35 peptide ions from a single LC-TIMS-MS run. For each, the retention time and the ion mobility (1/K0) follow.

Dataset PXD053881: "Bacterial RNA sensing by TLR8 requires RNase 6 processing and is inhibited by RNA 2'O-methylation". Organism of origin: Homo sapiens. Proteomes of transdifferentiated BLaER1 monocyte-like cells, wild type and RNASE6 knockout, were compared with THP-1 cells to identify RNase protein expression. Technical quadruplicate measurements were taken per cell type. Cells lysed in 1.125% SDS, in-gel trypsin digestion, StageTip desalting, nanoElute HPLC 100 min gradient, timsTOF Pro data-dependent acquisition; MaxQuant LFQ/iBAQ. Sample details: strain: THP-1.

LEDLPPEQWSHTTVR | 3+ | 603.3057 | 49.8 min | 0.820
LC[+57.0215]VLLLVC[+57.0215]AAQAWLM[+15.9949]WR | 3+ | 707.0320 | 92.8 min | 0.890
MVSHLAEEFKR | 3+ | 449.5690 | 22.5 min | 0.749
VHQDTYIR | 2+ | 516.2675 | 7.8 min | 0.859
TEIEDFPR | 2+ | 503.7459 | 34.5 min | 0.831
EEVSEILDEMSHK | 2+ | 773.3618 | 65.5 min | 1.064
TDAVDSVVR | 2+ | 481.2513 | 20.6 min | 0.812
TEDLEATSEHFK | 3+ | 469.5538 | 24.4 min | 0.800
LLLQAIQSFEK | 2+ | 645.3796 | 76.6 min | 0.958
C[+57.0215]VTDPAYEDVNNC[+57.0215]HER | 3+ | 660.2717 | 23.6 min | 0.944
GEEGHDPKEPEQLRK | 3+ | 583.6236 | 7.1 min | 0.823
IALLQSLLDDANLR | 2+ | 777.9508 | 89.8 min | 1.060
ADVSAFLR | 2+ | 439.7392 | 47.9 min | 0.784
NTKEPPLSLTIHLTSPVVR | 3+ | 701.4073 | 65.9 min | 0.944
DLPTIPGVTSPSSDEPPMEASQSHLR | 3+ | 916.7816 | 71.1 min | 0.995
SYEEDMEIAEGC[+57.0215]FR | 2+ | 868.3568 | 67.6 min | 1.034
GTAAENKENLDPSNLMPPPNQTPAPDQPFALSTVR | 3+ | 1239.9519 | 75.8 min | 1.089
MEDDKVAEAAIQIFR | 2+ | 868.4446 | 75.6 min | 1.082
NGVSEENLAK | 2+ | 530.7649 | 11.9 min | 0.856
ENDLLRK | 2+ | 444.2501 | 9.2 min | 0.776
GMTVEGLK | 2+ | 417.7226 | 24.5 min | 0.769
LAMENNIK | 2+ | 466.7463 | 18.5 min | 0.813
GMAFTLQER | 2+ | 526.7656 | 43.5 min | 0.859
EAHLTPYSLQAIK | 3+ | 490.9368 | 47.8 min | 0.767
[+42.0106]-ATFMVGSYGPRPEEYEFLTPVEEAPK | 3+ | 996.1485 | 84.9 min | 1.039
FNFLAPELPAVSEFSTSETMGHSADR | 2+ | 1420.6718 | 85.8 min | 1.439
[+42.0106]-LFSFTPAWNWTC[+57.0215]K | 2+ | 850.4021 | 94.2 min | 1.051
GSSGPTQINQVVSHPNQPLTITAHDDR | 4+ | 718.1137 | 48.9 min | 0.963
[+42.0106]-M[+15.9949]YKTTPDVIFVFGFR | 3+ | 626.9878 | 83.6 min | 0.837
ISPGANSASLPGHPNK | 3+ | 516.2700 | 25.9 min | 0.765
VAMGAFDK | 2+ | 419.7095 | 23.6 min | 0.750
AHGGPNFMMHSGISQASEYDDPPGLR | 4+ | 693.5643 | 56.8 min | 0.885
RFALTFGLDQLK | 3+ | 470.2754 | 74.1 min | 0.790
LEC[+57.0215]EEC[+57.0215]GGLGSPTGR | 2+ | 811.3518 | 24.8 min | 1.019
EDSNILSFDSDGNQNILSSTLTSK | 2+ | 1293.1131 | 83.5 min | 1.332